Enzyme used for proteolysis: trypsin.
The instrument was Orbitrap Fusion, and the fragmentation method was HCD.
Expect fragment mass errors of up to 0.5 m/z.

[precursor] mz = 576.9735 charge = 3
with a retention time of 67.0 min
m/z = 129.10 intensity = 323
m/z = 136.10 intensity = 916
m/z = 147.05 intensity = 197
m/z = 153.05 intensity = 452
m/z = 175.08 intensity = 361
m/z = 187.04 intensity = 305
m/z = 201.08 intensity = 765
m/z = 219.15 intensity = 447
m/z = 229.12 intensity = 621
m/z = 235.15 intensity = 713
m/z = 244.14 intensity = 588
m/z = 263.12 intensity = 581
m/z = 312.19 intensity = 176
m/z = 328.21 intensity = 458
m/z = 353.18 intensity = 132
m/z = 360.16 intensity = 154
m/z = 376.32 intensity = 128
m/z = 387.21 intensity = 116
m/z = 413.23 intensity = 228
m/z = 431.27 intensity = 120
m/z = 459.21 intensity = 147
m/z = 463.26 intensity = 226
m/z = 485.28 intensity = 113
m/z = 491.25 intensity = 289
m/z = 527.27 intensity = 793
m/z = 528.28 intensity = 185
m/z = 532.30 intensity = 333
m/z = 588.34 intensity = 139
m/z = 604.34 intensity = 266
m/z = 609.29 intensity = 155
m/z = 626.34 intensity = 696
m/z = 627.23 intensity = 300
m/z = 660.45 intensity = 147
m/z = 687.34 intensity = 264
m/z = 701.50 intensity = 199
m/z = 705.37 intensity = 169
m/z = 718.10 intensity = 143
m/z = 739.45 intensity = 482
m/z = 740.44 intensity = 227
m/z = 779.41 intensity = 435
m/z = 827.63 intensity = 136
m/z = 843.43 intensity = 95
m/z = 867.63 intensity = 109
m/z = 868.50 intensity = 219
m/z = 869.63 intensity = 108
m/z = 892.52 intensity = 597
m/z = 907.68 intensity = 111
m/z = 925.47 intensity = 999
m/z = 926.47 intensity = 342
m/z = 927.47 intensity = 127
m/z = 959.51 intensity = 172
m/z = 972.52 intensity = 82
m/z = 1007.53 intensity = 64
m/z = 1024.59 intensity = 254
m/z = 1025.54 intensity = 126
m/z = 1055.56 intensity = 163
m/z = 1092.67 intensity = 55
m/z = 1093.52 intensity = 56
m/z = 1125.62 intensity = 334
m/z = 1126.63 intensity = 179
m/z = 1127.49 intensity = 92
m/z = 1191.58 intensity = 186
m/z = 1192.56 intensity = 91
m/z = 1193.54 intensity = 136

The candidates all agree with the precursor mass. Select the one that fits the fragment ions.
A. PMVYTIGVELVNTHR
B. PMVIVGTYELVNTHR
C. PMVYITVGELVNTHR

Option C: PMVYITVGELVNTHR. The matched b and y ions number 13 for A, 10 for B and 17 for C.

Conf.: 0.99
Fragment assignments:
  925.47 y8
  136.10 Imm-Y
  527.27 y4
  201.08 a2
  626.34 y5
  229.12 b2
  739.45 y6
  328.21 b3
  175.08 y1
  926.47 y8 13C
  1125.62 y10
  627.23 y5 13C
  491.25 b4
  604.34 b5
  687.34 b6-H2O
  1024.59 y9
  413.23 y3
  740.44 y6 13C
  463.26 y8++ or a4
  868.50 y7
  701.50 y12++
  528.28 y4 13C
  1126.63 y10 13C
  312.19 y2
  705.37 b6
  609.29 y5-NH3
  1025.54 y9 13C
  431.27 b8++
  869.63 y7 13C
  843.43 b8-H2O
  972.52 b9-H2O
  1007.53 y9-NH3